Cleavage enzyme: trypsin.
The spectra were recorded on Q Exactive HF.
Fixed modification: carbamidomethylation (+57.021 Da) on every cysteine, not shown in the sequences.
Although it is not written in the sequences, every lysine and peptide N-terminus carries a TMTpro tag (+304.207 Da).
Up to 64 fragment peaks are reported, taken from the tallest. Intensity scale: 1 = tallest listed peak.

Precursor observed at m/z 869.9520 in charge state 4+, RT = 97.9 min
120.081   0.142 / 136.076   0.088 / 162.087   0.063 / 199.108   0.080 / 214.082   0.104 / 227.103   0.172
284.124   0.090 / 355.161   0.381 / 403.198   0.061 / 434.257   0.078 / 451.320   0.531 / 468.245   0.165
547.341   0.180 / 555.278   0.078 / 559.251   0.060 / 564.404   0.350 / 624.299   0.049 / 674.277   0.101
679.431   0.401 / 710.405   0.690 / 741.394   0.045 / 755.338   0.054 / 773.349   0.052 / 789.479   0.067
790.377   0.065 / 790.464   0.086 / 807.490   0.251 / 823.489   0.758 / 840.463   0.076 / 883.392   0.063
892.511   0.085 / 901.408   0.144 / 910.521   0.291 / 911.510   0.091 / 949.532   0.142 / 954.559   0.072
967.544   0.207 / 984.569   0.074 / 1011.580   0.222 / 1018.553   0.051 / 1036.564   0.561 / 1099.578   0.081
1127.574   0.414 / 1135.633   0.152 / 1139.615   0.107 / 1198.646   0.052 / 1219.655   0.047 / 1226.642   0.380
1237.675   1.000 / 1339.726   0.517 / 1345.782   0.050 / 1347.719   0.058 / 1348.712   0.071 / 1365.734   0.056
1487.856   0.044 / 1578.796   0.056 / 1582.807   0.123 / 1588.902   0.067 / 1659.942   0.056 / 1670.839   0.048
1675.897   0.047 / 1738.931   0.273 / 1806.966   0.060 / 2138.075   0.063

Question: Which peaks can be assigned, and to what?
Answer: 1237.68 [y8], 823.49 [b4], 710.41 [b3], 451.32 [y1], 1339.73 [b9], 1127.57 [b7], 679.43 [y3], 355.16 [internal PEQ], 1226.64 [b8], 564.40 [y2], 910.52 [b5], 807.49 [y4], 1011.58 [y6], 967.54 [b6], 547.34 [b2], 227.10 [internal PE], 468.25 [internal LPEQ], 949.53 [b6-H2O], 120.08 [imm F], 674.28 [internal PEGFQD], 284.12 [internal PEG], 136.08 [imm Y], 790.46 [y4-NH3], 892.51 [b5-H2O], 1099.58 [a7], 199.11 [internal PE-CO], 434.26 [b1], 555.28 [internal PEQLS], 954.56 [y5], 1348.71 [y9-NH3], 789.48 [y4-H2O], 2138.08 [y16], 559.25 [internal PEGFQ], 1806.97 [b13], 1347.72 [y9-H2O], 1365.73 [y9], 1198.65 [a8], 1670.84 [y12], 1219.66 [y8-H2O]

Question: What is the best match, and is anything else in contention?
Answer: ELYLSGCVLPEQLSSMQPEGFQDLK (confident)

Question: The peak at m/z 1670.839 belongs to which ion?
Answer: That's y12 at m/z 1670.839, in other words the last 12 residues (SSMQPEGFQDLK), charge 1+.

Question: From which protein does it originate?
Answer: RCG37902 (Lrrc8b, A6K5Q4), residues 514 to 538.

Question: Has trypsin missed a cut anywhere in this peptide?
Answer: It has none.